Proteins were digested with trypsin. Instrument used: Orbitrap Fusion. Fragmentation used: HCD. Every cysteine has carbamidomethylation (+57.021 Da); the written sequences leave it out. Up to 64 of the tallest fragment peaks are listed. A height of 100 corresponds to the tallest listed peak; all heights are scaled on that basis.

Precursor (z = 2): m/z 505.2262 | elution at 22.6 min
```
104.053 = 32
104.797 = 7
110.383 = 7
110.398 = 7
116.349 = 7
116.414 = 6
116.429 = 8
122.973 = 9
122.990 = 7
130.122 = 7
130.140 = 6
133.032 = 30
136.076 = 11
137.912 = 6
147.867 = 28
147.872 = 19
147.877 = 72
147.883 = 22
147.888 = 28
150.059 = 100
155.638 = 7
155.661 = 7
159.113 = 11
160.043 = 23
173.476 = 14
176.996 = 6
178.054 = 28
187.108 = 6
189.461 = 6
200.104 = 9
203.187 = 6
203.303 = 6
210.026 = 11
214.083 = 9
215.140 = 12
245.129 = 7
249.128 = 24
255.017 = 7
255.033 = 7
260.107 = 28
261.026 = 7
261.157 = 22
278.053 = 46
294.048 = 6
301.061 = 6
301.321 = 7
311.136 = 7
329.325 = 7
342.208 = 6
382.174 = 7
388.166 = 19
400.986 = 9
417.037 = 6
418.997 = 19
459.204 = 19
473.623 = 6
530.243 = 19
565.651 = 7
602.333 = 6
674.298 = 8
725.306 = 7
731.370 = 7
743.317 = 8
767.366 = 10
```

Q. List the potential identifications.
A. MQQAASGSVM (prob. 0.99)

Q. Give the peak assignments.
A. 150.059 -> y1; 104.053 -> imm(M); 260.107 -> b2; 249.128 -> y2; 388.166 -> b3; 459.204 -> b4; 530.243 -> b5; 743.317 -> b8-H2O; 674.298 -> b7

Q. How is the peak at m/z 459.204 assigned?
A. At m/z 459.204 the ion is b4, which denotes the first 4 residues (MQQA), charge 1+.

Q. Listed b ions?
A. b2, b3, b4, b5 and b7.

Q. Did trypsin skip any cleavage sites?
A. No site was missed.